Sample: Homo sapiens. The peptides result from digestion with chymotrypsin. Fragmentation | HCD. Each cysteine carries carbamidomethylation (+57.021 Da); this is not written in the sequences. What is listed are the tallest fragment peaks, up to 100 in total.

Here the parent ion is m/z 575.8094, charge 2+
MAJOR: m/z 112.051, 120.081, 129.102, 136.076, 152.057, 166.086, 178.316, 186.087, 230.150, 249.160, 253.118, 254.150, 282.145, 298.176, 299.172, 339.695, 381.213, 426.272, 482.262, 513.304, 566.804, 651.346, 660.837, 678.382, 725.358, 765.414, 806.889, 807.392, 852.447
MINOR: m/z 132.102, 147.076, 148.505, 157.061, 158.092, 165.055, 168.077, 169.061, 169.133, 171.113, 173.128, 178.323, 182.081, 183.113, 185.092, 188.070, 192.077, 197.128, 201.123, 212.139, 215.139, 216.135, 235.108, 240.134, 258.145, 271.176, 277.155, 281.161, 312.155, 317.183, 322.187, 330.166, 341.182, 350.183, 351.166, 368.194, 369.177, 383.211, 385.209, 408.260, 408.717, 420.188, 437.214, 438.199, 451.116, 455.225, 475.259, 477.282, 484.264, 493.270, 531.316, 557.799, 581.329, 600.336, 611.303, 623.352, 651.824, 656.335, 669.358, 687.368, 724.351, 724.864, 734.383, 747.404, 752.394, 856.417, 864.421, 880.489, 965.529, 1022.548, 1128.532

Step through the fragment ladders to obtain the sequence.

The neutral mass calculated from the precursor m/z 575.8094 and charge 2+ is 1149.604 Da.

Starting from water plus a proton (19.018), the y series reads from the C-terminus:
y1 166.086: +147.068 = F
y2 253.118: +87.032 = S
y3 381.213: +128.095 = K
y4 482.262: +101.049 = T
y5 581.329: +99.067 = V
y6 678.382: +97.053 = P
y7 765.414: +87.032 = S
y8 852.447: +87.033 = S
y9 965.529: +113.082 = L/I
y10 1022.548: +57.019 = G
Spacing between the final y ion and MH+: 128.06 = Q

Starting from a proton (1.007), the b series reads from the N-terminus:
b2 186.087: +185.080 = a gap that could be A + N, or G + Q
b3 299.172: +113.085 = L/I
b? 669.358: +370.186 = an unread stretch

The spectrum is assigned to QGLSSPVTKSF, calculated mass 1149.603 Da. The ladders do not distinguish L from I.

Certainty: 99%
Marked peaks: 166.086 y1, 253.118 y2, 381.213 y3, 482.262 y4, 581.329 y5, 678.382 y6, 339.695 y6^2, 765.414 y7, 383.211 y7^2, 852.447 y8, 965.529 y9, 1022.548 y10, 186.087 b2, 299.172 b3, 669.358 b7, 493.270 b10^2, 235.108 y2-H2O, 747.404 y7-H2O, 168.077 b2-H2O, 169.061 b2-NH3, 281.161 b3-H2O, 282.145 b3-NH3, 368.194 b4-H2O, 369.177 b4-NH3, 455.225 b5-H2O, 651.346 b7-H2O, 752.394 b8-H2O, 880.489 b9-H2O, 484.264 b10-H2O^2, 158.092 a2, 271.176 a3, 566.804 prec-H2O^2, 169.133 int. PV-CO, 171.113 int. GL, 173.128 int. LS-CO, 183.113 int. LS-H2O, 185.092 int. SP, 197.128 int. PV, 201.123 int. LS, 212.139 int. TK-H2O, 216.135 int. KS, 230.150 int. TK, 240.134 int. GLS-H2O, 258.145 int. GLS, 298.176 int. PVT, 317.183 int. TKS, 385.209 int. LSSP, 426.272 int. PVTK, 513.304 int. PVTKS, 120.081 imm F